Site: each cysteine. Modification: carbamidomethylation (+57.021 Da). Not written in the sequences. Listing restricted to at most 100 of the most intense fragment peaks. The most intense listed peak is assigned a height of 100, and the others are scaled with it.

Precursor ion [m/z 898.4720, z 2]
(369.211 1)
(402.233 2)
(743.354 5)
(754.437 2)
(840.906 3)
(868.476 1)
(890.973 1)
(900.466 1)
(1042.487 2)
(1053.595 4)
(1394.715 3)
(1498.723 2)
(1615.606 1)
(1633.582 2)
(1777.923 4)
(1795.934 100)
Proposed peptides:
1. SPLAGTSEPTTPAAIPSAK: 60%
Fragment annotation: y4 (402.233), y8 (754.437), y11 +PTT (1053.595), b4 (369.211), b8 (743.354), b11 +PTT (1042.487), b15 (1394.715), precursor (1795.934)

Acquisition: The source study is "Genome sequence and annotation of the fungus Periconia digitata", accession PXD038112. The specimen is from Periconia digitata. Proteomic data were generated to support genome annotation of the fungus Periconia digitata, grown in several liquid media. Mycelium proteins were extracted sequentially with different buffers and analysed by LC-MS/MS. The proteins were cleaved with trypsin. Instrument | timsTOF Pro.